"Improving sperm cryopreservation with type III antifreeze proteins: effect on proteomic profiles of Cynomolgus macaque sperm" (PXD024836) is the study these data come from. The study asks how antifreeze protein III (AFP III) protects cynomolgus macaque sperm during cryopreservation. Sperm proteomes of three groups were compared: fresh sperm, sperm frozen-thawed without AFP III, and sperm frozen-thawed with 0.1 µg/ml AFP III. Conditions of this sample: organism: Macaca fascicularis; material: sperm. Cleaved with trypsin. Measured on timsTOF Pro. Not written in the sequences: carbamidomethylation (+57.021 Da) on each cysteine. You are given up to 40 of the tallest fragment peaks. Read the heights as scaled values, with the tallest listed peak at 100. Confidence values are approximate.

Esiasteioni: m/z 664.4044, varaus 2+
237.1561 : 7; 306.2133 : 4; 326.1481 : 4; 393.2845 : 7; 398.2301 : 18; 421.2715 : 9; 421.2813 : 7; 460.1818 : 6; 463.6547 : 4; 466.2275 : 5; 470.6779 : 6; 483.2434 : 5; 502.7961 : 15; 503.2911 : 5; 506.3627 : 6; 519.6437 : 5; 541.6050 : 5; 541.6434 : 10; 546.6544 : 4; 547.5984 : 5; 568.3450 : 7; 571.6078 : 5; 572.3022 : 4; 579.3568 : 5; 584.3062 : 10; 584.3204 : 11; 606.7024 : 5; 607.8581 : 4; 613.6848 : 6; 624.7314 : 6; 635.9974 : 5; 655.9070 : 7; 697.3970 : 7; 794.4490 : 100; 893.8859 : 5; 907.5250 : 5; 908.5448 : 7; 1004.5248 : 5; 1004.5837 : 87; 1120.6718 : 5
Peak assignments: y6 = 794.4490, y8 = 1004.5837, y8 2+ = 502.7961, y4 = 584.3204, b4 = 421.2813, y5 = 697.3970, a4 = 393.2845, internal PLPLF = 568.3450, p-NH3 2+ = 655.9070, y7 = 907.5250, b3-H2O = 306.2133, y10 2+ = 607.8581
Suggested sequence: LPLPLPLFVYR (0.99)
Mods: none; Cleavage: one end was not made by the enzyme; Residues whose order the peaks leave open: P2-L3, F8-R11